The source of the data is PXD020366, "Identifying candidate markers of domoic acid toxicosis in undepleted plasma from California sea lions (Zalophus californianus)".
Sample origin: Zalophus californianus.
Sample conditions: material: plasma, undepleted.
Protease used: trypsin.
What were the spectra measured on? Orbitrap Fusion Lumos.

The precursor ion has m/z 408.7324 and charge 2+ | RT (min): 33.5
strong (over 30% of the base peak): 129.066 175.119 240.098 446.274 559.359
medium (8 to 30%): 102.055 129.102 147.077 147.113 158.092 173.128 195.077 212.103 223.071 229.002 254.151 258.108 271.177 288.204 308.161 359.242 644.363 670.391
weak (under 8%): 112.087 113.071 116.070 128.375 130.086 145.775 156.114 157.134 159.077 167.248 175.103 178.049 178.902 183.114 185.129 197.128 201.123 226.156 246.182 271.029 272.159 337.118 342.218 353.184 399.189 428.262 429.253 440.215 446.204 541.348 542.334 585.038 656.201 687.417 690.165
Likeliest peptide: EQLSALR
Match confidence: 99%
Modifications: none; Monoisotopic mass: 815.4501 Da; Backbone bonds with an ion: 6 of 6; Specificity: one end was not made by the enzyme; Order not shown by the fragments: none
Fragment annotation: y(1) at 175.119; y(2) at 288.204; y(3) at 359.242; y(4) at 446.274; y(5) at 559.359; y(6) at 687.417; b(2) at 258.108; y(1)-NH3 at 158.092; y(2)-NH3 at 271.177; y(3)-NH3 at 342.218; y(4)-H2O at 428.262; y(5)-H2O at 541.348; y(5)-NH3 at 542.334; y(6)-NH3 at 670.391; b(2)-H2O at 240.098; b(3)-H2O at 353.184; b(4)-H2O at 440.215; a(1) at 102.055; AL-CO internal at 157.134; SA internal at 159.077; LS-CO internal at 173.128; LS-H2O internal at 183.114; AL internal at 185.129; LS internal at 201.123; LSA-H2O internal at 254.151; LSA internal at 272.159; imm(R-NH3) at 112.087